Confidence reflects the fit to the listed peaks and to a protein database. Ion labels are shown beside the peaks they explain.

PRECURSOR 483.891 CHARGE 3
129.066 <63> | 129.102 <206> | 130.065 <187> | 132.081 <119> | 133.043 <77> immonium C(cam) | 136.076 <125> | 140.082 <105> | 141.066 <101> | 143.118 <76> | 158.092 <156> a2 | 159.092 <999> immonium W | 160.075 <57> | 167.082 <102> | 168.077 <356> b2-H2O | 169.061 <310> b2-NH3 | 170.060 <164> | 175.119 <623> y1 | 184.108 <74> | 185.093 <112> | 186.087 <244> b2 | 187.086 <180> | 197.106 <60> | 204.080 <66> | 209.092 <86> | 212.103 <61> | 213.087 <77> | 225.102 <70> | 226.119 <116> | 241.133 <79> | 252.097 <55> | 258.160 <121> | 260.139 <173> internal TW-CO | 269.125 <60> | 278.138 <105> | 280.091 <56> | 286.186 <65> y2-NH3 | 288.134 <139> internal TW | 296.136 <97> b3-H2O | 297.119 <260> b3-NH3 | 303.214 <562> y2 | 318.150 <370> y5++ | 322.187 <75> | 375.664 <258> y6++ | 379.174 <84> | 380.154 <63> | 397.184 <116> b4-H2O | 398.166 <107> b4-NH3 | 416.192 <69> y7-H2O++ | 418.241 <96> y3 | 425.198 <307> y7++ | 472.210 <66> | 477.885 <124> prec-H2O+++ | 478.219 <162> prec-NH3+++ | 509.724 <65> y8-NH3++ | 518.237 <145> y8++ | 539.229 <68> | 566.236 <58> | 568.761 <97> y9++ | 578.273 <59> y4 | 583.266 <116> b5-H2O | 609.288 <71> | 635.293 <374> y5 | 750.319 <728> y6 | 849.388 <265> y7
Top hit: QGQTWVDGC[Carbamidomethyl]DKR
How sure: 99%
Formula: C59H92N20O21S | Theoretical neutral mass: 1448.6467 Da | Bond coverage: 10 of 11 | Protein: Uncharacterized protein (MGAL_10B087221, A0A8B6CZF3) | Protein's organism: Mytilus galloprovincialis | Precursor neutral mass: 1448.651 Da

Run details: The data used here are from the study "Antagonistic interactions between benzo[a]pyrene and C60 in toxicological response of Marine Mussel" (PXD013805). The sample derives from Mytilus galloprovincialis. The digesting enzyme was trypsin. Data were collected on LTQ Orbitrap Velos.